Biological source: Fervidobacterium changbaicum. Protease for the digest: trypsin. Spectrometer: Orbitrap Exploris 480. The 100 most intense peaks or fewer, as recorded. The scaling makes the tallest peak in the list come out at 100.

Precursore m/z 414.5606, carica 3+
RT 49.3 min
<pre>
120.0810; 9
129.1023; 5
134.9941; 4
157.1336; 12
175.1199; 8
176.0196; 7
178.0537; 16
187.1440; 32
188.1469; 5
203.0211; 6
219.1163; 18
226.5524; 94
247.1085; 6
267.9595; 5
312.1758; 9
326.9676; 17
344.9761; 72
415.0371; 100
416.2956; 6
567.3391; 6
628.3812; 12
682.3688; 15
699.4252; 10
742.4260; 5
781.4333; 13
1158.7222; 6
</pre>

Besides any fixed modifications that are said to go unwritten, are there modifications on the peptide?
Yes, oxidation on M3.

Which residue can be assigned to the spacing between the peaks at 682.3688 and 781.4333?
The gap equals 99.0645 and corresponds to valine (V), which has a residue mass of 99.0684.

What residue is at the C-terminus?
The residue is arginine (R).

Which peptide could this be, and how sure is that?
1) TIM(+15.99)VVDAAIHR (99%)

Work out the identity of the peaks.
- 175.1199: y1
- 187.1440: a2
- 188.1469: a2+i
- 312.1758: y2
- 567.3391: y5
- 682.3688: y6
- 781.4333: y7

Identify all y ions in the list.
y1, y2, y5, y6 and y7.

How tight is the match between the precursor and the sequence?
The mass error is +0.1 ppm, as the calculated m/z is 414.5605.